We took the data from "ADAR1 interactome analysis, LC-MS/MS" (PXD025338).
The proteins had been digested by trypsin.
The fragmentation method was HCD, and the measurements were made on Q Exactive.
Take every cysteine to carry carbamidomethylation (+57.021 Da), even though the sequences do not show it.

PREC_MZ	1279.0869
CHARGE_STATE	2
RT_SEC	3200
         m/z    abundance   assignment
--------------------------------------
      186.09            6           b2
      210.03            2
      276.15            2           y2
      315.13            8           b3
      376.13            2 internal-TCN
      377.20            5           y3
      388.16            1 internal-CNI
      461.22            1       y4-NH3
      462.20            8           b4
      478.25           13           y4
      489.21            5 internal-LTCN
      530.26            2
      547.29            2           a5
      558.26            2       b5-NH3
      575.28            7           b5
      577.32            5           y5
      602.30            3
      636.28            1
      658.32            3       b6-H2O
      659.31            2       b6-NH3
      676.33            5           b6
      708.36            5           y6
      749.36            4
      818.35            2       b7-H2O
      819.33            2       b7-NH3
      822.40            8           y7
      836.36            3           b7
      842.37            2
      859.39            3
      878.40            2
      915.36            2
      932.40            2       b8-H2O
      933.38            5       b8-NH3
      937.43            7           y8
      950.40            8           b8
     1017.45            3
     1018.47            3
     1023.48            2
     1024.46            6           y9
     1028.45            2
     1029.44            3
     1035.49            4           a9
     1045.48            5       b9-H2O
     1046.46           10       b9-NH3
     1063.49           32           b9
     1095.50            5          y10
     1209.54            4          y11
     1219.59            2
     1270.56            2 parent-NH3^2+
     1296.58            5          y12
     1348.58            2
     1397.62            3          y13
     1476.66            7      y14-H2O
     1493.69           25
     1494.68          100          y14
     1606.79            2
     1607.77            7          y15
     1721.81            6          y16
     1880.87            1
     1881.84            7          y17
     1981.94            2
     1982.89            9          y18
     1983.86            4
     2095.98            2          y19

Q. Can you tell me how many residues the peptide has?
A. It contains 23 residues.

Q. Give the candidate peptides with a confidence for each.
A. NAEFLTCNIPTSNASN[Deamidated]NMVTTEK, probability 0.95

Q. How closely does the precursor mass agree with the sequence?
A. That is an error of +4.7 ppm, since the calculated m/z is 1279.0809.

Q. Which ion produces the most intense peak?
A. The signal at m/z 1494.68 is annotated y14: the last 14 residues (PTSNASNNMVTTEK), charge 1+.